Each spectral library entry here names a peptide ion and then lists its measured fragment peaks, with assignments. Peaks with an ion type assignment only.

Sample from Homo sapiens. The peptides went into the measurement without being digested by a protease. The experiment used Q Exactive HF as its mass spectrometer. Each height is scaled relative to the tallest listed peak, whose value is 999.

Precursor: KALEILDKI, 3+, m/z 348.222
84.045 40 = imm E-H2O
84.081 403 = imm K-NH3
86.097 999 = imm L/I
101.108 43 = a1+
102.055 74 = imm E
213.124 36 = b4-NH3++
260.197 70 = y2+
295.213 58 = b3-H2O+
313.224 59 = b3+
375.223 128 = y3+
424.257 57 = b4-H2O+
442.266 92 = b4+
488.309 86 = y4+
555.350 54 = b5+
P(correct): 99%